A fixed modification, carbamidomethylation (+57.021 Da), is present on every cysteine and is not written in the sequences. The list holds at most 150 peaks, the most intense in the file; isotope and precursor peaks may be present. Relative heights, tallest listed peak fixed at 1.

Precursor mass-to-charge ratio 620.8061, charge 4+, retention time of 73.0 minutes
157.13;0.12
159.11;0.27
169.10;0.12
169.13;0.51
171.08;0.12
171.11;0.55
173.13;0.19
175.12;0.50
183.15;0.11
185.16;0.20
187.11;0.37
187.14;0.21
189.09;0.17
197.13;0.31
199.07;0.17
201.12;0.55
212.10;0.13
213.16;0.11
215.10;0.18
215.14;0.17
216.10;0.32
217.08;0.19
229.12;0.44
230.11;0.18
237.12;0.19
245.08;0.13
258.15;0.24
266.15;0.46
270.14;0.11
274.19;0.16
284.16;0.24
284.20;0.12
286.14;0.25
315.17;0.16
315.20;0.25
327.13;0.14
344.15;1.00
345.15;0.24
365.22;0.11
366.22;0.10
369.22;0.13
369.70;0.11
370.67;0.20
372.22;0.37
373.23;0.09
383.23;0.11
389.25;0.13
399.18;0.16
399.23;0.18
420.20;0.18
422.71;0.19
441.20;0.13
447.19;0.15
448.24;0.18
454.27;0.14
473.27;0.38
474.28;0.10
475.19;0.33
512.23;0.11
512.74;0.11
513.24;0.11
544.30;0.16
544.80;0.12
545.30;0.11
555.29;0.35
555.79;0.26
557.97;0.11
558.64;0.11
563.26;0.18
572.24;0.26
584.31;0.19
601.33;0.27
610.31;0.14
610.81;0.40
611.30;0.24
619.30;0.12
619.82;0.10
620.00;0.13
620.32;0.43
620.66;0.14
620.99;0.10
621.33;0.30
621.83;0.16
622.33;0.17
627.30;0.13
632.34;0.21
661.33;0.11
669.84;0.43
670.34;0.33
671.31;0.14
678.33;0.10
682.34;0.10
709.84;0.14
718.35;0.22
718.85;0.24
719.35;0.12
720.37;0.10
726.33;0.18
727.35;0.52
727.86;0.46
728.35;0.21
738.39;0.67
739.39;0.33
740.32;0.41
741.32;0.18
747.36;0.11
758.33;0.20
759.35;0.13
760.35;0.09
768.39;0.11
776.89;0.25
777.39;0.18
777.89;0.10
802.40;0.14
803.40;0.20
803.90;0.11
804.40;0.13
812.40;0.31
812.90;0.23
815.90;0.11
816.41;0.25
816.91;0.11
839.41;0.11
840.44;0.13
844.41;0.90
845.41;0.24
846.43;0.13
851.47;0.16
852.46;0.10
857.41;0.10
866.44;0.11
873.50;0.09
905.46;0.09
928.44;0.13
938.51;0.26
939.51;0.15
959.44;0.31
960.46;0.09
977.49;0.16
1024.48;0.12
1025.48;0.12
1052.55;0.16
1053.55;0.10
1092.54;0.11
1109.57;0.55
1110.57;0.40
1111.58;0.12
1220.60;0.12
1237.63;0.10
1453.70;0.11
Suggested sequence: VEDMPVSVAVDTQGNSIHQTGPAK
Estimated confidence: firm
Modifications: none | Calculated monoisotopic mass: 2479.2013 Da | Mass error: -2.4 ppm | Taxon: Ruegeria pomeroyi | Neutral mass: 2479.195 Da | Stretches of unproven order: V1-E2, P22-K24
Fragment assignments:
- int(VS-CO), 159.11
- int(PA), 169.10
- int(PV-CO), 169.13
- int(VA), 171.11
- int(VS), 187.11
- int(DT-CO), 189.09
- int(PV), 197.13
- int(DT-H2O), 199.07
- a2, 201.12
- int(TQ-H2O), 212.10
- int(VD), 215.10
- int(DT), 217.08
- b2, 229.12
- int(TQ), 230.11
- int(ED), 245.08
- int(SVA), 258.15
- int(PVS-H2O), 266.15
- int(PVS), 284.16
- int(AVD), 286.14
- int(NSI), 315.17
- y3, 315.20
- b3, 344.15
- b3 isotope, 345.15
- y7²⁺, 369.70
- y4, 372.22
- y4 isotope, 373.23
- int(PVSV), 383.23
- a4, 447.19
- int(PVSVA), 454.27
- y5, 473.27
- y5 isotope, 474.28
- b4, 475.19
- y11²⁺, 555.29
- y11²⁺ isotope, 555.79
- b5, 572.24
- y6-NH3, 584.31
- y6, 601.33
- y12-H2O²⁺, 610.31
- y12-NH3²⁺, 610.81
- y12-NH3²⁺ isotope, 611.30
- y13-NH3²⁺, 661.33
- y13²⁺, 669.84
- y13²⁺ isotope, 670.34
- b6, 671.31
- y14-H2O²⁺, 718.35
- y14-H2O²⁺ isotope, 718.85
- y14-H2O²⁺ 2nd isotope, 719.35
- y14²⁺, 727.35
- y14²⁺ isotope, 727.86
- y14²⁺ 2nd isotope, 728.35
- y7, 738.39
- y7 isotope, 739.39
- b7-H2O, 740.32
- b7-H2O isotope, 741.32
- b7, 758.33
- y15²⁺, 776.89
- y15²⁺ isotope, 777.39
- y15²⁺ 2nd isotope, 777.89
- y16-H2O²⁺, 803.40
- y16-H2O²⁺ isotope, 803.90
- y16-H2O²⁺ 2nd isotope, 804.40
- y16²⁺, 812.40
- y16²⁺ isotope, 812.90
- y8, 851.47
- b8, 857.41
- y18²⁺, 905.46
- b9, 928.44
- y9, 938.51
- y9 isotope, 939.51
- y10, 1052.55
- y10 isotope, 1053.55
- y11-NH3, 1092.54
- y11, 1109.57
- y11 isotope, 1110.57
- y11 2nd isotope, 1111.58
- y12-NH3, 1220.60
- y12, 1237.63
- y14, 1453.70

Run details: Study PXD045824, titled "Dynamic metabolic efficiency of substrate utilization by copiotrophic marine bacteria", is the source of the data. Species listed for the study: Alteromonas macleodii and Ruegeria pomeroyi DSS-3. Sample details: strain: DSS-3; material: cells; medium: glucose + acetate. Protein digestion was performed with trypsin. Instrument of acquisition: Orbitrap Fusion.